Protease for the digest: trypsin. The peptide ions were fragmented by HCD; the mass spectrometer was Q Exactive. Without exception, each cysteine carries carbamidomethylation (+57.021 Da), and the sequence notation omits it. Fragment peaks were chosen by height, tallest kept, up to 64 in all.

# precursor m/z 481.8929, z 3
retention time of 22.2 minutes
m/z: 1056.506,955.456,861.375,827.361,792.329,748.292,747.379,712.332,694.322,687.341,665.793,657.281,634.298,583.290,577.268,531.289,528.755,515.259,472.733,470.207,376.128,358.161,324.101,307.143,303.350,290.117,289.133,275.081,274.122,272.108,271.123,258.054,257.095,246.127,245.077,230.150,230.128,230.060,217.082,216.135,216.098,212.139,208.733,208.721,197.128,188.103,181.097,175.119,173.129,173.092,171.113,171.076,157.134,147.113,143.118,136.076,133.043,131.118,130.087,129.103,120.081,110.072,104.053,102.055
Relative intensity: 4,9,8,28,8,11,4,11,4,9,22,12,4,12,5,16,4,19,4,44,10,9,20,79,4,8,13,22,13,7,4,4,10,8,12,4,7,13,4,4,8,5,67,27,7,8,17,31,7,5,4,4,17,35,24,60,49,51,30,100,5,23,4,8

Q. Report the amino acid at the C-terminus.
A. The residue is lysine (K).

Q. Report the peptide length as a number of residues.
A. The peptide is 11 residues long.

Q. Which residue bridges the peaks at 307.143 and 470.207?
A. Peak-to-peak difference 163.064; matches tyrosine (Y), residue mass 163.063.

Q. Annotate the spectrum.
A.
147.11: y1
307.14: y2
470.21: y3
583.29: y4
712.33: y5
827.36: y6
955.46: y7
1056.51: y8
528.76: y8 2+
665.79: y10 2+
274.12: b2
861.38: b7
129.10: y1-H2O
130.09: y1-NH3
289.13: y2-H2O
290.12: y2-NH3
694.32: y5-H2O
577.27: y9-NH3 2+
657.28: y10-NH3 2+
358.16: b6-NH3 2+
246.13: a2
376.13: internal CNT
102.06: imm. E
133.04: imm. C(cam)
136.08: imm. Y

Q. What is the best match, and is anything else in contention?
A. LCNTKDEIYCK (0.99)

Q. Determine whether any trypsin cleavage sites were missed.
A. 1, on the C-terminal side of K5.

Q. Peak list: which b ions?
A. b2 and b7.

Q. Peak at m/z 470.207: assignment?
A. m/z 470.207 = y3; the last 3 residues (YCK), charge 1+.